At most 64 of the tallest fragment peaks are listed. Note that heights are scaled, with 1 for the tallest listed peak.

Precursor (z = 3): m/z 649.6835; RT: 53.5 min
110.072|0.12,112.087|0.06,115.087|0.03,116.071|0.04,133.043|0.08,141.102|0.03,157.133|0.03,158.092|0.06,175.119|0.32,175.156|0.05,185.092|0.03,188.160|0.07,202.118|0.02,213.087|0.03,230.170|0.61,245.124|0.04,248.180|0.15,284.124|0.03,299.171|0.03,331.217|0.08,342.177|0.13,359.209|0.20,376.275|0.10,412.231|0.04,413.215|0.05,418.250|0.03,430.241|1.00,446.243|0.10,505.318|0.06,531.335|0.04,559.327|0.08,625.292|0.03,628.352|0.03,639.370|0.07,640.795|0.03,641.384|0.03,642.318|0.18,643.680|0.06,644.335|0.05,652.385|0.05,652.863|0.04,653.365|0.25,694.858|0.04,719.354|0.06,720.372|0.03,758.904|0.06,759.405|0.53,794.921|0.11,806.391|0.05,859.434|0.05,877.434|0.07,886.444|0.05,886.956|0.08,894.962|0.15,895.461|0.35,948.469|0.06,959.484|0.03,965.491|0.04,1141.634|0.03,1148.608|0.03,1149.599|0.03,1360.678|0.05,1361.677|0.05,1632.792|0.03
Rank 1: (tmt)-ESLC(cam)SAAK(tmt)PDAPSR, probability 99%
Elemental formula: C76[13C]8H141N21[15N]2O27S | Monoisotopic mass: 1946.0297 Da | Error: -0.5 ppm | Explained intensity: 70% | Bonds covered: 11 of 13 | Protein: Complement C3 (LOC528040, E1B805) | Organism: Bos taurus | Neutral mass: 1946.029 Da | Order not shown by the fragments: P9-D10, P12-S13
Assignments:
112.09 → Imm-R-NH3
133.04 → Imm-C(cam)
158.09 → y1-NH3
175.12 → y1
185.09 → int. PS
213.09 → int. PD
230.17 → intact tag
245.12 → y2-NH3
284.12 → int. PDA
331.22 → a1
342.18 → y3-NH3
359.21 → b1
412.23 → y4-H2O
413.22 → y4-NH3
418.25 → a2
430.24 → y4
446.24 → b2
531.34 → a3
559.33 → b3
625.29 → y6-NH3
641.38 → int. AK(tmt)PD
642.32 → y6
643.68 → prec-H2O(3+)
653.37 → b8(2+)
694.86 → y11(2+)
719.35 → b4
759.41 → b10(2+)
794.92 → b11(2+)
806.39 → b5
877.43 → b6
886.96 → b13(2+)
948.47 → b7
1141.63 → y9

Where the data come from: The biological material was derived from Bos taurus. Sample conditions: material: serum. Enzyme used for proteolysis: trypsin. MS used: Q Exactive.